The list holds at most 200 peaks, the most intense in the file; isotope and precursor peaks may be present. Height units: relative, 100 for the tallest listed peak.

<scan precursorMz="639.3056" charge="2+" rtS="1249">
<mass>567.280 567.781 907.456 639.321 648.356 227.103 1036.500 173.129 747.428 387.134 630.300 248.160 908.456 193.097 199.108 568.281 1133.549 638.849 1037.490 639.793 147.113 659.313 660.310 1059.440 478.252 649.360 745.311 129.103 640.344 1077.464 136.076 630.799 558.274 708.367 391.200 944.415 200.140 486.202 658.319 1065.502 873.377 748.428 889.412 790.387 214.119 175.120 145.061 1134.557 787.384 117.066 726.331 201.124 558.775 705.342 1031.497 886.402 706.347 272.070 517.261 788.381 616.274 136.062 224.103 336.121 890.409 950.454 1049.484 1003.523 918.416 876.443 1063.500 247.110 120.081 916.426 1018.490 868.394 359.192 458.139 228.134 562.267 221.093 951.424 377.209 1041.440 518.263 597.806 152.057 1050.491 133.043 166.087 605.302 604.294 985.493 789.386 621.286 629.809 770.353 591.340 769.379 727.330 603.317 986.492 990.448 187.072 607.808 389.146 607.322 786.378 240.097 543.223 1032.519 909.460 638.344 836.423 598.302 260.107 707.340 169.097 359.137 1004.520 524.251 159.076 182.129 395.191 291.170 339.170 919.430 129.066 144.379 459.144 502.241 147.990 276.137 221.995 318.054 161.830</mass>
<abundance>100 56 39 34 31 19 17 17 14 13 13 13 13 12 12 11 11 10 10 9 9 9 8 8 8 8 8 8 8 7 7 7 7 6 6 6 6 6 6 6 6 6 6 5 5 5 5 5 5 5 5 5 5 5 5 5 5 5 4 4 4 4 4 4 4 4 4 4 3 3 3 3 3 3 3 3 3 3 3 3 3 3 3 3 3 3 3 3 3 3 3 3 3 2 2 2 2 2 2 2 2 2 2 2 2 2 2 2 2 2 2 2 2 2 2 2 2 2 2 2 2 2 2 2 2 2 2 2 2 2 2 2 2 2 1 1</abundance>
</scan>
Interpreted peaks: 117.066 [a2] | 129.103 [y1-H2O] | 133.043 [C(cam) immonium] | 145.061 [b2] | 147.113 [y1] | 199.108 [internal PE-CO] | 214.119 [a3] | 224.103 [b3-H2O] | 227.103 [internal PE] | 248.160 [y2] | 260.107 [internal C[Carbamidomethyl]V] | 359.192 [y3-H2O] | 377.209 [y3] | 387.134 [internal PEC[Carbamidomethyl]] | 478.252 [y4] | 486.202 [internal PEC[Carbamidomethyl]V] | 543.223 [internal PEC[Carbamidomethyl]VG] | 558.274 [y10-H2O^2] | 558.775 [y10-H2O^2+i] | 567.280 [y10^2] | 567.781 [y10^2+i] | 568.281 [y10^2+2i] | 591.340 [y5] | 630.300 [parent-H2O^2] | 630.799 [parent-H2O^2+i] | 648.356 [y6] | 649.360 [y6+i] | 747.428 [y7] | 748.428 [y7+i] | 907.456 [y8] | 908.456 [y8+i] | 909.460 [y8+2i] | 1018.490 [y9-H2O] | 1036.500 [y9] | 1133.549 [y10] | 1134.557 [y10+i]
Putative peptide: GSPEC[Carbamidomethyl]VGLTETK [99%]
PTMs: carbamidomethylation on C5
Chemical formula: C52H88N14O21S
Precursor error: -0.2 ppm
Cleavages seen: 10 of 11
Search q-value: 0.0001
Source protein: Stromal interaction molecule 2 (Stim2, P83093)
Protein's organism: Mus musculus
Precursor neutral mass: 1276.597 Da
Order not fixed by the main ion series: G1-S2

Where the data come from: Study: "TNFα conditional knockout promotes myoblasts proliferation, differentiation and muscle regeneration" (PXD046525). This one is from Mus musculus. Protein cleavage by trypsin. For these measurements the instrument was Orbitrap Exploris 480 and fragmentation was done by HCD.